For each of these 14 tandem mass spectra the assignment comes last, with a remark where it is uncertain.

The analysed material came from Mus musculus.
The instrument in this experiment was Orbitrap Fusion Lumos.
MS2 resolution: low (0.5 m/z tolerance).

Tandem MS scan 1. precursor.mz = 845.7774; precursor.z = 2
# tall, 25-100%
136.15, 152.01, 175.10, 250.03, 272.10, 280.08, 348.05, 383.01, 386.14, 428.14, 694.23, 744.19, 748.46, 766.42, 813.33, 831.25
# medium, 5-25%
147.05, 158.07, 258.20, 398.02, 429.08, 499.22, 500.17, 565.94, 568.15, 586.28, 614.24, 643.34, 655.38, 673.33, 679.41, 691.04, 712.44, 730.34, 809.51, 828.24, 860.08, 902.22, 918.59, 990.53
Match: no confident match

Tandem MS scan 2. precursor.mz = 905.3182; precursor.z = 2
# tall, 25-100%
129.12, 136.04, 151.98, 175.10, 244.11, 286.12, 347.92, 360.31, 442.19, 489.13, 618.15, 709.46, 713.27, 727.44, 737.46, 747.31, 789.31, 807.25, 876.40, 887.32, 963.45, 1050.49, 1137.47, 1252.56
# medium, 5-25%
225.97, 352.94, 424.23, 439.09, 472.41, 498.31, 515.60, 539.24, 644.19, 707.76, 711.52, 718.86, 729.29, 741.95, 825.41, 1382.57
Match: SSS(+79.97)SEDSSSEEEEGQR
Match probability: 0.30
Lower-ranked matches: SS(+79.97)SSEDSSSEEEEGQR 0.30; S(+79.97)SSSEDSSSEEEEGQR 0.20; SSSS(+79.97)EDSSSEEEEGQR 0.15
Matched peaks for the leading candidate:
ion	m/z
y10	1137.47
y9	1050.49
y1 or b2	175.10
y11	1252.56
y7	876.40
y8	963.45
y3	360.31
y6	747.31
y4	489.13
b3-H3PO4	244.11
y6-H2O	729.29

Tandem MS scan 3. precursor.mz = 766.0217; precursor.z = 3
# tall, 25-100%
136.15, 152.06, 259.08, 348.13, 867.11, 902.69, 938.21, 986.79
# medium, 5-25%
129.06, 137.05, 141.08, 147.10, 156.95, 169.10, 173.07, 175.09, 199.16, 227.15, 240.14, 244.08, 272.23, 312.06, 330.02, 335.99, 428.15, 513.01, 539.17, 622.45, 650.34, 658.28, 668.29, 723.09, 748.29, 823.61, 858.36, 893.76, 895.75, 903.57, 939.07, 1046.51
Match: not identified

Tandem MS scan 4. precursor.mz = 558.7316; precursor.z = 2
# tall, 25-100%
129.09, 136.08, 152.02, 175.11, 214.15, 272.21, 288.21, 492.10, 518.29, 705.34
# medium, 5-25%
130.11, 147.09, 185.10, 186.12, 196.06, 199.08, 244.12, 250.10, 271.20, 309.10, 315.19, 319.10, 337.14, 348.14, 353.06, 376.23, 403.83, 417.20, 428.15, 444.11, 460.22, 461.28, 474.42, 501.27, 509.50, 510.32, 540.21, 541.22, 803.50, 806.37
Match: QSSS(+79.97)ETELR
Match probability: 0.75
Lower-ranked matches: QSS(+79.97)SETELR 0.20
Matched peaks for the leading candidate:
ion	m/z
y4	518.29
y1	175.11
y2	288.21
b5-H3PO4 or y4-NH3	501.27
y3	417.20
b2-NH3	199.08
y7-H3PO4	803.50
y2-NH3	271.20

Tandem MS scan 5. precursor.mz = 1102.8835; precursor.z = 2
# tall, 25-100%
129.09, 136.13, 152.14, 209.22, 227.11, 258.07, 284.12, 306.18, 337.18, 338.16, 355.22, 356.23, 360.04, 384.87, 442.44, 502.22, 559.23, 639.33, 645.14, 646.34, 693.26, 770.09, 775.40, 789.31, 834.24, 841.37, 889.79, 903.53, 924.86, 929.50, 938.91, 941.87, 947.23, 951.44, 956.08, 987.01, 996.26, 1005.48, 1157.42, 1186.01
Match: no reliable match

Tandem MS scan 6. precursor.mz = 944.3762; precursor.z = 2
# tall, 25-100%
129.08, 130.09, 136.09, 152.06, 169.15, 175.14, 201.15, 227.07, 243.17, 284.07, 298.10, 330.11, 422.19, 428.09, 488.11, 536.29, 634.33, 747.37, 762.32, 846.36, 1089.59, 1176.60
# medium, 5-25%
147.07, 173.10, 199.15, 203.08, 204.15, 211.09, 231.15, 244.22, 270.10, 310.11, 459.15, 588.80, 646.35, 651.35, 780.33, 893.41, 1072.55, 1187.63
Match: none found

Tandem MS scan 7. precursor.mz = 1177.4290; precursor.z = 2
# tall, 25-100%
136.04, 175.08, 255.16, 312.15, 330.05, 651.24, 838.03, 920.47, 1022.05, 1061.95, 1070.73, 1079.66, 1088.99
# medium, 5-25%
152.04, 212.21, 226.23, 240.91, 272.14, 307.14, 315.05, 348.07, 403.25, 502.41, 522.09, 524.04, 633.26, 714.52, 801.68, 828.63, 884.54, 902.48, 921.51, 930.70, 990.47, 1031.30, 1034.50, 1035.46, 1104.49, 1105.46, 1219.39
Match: no reliable match

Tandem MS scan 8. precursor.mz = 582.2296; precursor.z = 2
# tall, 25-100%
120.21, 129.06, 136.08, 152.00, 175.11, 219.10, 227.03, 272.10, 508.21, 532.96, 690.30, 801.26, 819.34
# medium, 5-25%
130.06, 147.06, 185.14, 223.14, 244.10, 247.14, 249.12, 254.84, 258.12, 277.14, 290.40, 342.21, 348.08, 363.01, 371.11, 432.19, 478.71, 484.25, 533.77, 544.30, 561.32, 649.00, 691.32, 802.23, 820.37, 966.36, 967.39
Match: VFEEES(+79.97)SEK
Match probability: 0.85
Lower-ranked matches: VFEEESS(+79.97)EK 0.10
Mods: phosphorylation on S6
Matched peaks for the leading candidate:
ion	m/z
a2	219.10
y7-H3PO4	819.34
b6	801.26
y1-H2O	129.06
imm F	120.21
y6-H3PO4	690.30
b2	247.14
y4-H3PO4	432.19
y1	147.06
y5-H3PO4	561.32
y8-H3PO4	966.36
b6 isotope	802.23
y3	363.01
y7-H3PO4 isotope	820.37
y8-H3PO4 isotope	967.39
y2-H2O	258.12
a3	348.08
y6-H3PO4 isotope	691.32

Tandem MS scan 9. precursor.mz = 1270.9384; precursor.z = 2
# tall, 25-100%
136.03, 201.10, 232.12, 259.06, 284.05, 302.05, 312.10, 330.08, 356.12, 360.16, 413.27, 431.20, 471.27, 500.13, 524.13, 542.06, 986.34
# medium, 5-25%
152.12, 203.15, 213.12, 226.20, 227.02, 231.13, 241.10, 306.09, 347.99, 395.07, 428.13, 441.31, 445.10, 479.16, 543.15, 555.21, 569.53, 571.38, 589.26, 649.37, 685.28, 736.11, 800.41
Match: unassigned

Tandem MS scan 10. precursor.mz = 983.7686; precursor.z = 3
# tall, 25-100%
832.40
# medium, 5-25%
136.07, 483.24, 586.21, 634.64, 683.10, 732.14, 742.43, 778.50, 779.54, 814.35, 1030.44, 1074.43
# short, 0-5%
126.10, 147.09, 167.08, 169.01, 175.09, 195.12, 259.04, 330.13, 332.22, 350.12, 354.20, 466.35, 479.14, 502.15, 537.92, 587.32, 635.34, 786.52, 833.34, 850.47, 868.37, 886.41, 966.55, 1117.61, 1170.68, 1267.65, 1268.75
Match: no confident match

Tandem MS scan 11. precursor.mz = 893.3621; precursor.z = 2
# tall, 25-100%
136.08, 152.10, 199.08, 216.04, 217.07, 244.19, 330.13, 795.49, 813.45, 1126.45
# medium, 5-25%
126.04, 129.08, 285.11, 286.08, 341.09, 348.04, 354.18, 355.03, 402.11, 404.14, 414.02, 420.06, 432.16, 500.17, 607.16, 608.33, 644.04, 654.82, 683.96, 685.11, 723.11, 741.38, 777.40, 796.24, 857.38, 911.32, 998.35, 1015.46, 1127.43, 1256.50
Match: not identified

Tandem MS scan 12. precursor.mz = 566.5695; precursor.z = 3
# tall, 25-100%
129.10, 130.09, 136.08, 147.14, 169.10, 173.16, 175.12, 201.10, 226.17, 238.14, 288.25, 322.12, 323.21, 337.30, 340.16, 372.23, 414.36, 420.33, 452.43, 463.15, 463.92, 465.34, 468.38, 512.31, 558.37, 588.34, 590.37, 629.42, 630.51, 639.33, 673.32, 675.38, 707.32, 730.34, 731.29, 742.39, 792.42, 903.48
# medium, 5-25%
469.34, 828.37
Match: KPPPPASPGS(+79.97)S(+79.97)DSSAR
Match probability: 0.70
Lower-ranked matches: KPPPPASPGSS(+79.97)DS(+79.97)SAR 0.10; KPPPPASPGS(+79.97)SDS(+79.97)SAR 0.05
Matched peaks for the leading candidate:
ion	m/z
b2	226.17
y4 or b4	420.33
b7	675.38
y1	175.12
b6	588.34
y13-H3PO4++	639.33
y9++	512.31
y8-H3PO4	828.37

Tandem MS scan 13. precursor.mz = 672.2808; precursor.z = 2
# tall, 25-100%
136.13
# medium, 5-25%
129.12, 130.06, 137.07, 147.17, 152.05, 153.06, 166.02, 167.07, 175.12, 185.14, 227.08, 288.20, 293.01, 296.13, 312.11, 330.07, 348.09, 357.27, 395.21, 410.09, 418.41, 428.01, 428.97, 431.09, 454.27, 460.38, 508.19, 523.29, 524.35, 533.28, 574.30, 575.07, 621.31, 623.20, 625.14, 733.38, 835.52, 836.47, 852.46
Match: T(+79.97)PDSLEPS(+79.97)PLK
Match probability: 0.98
Mods: phosphorylation on T1 and phosphorylation on S8
Matched peaks:
ion	m/z
y5-H3PO4	523.29
b3-H3PO4	296.13
y1	147.17
y1-NH3	130.06
y1-H2O	129.12
y3	357.27
y8-H3PO4	852.46
y5	621.31
b6-H3PO4	625.14
y6-NH3	733.38

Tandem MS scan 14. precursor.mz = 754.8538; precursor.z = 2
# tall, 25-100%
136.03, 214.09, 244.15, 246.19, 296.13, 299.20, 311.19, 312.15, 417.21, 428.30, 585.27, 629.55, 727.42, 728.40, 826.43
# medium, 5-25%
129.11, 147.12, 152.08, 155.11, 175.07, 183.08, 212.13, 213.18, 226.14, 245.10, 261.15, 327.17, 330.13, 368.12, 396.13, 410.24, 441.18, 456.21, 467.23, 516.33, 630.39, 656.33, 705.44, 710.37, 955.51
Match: SGS(+79.97)LEEVPNVGVNK
Match probability: 0.85
Lower-ranked matches: S(+79.97)GSLEEVPNVGVNK 0.15
Mods: phosphorylation on S3
Matched peaks for the leading candidate:
ion	m/z
y7	727.42
y2-NH3	244.15
b3	312.15
y4	417.21
b3-H3PO4	214.09
y7 isotope	728.40
y8	826.43
b6-H3PO4	585.27
y2	261.15
b4-H3PO4	327.17
y1-H2O	129.11
y6	630.39
y9	955.51
y1	147.12
b5-H3PO4	456.21
y5	516.33
y7-NH3	710.37